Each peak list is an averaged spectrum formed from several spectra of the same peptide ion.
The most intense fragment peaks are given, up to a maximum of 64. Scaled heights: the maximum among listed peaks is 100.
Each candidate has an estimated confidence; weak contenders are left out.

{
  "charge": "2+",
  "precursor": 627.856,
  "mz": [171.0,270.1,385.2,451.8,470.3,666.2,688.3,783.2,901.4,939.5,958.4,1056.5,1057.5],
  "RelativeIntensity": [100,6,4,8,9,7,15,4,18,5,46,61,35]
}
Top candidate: VVVGPDENGLKK (prob. 90%)
PTMs: none | Elemental formula: C55H95N15O18 | Order not fixed by the main ion series: V3-D6, E7-K12
Fragment matches:
mz,ion
171.0,a2
270.1,a3
470.3,y9-H2O^2
688.3,y6
939.5,y9-H2O
1056.5,y10
1057.5,y10 M+1

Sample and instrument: The sample is from Zea mays. Fragmentation by HCD. Low-resolution MS/MS; allow 0.5 m/z on fragment masses.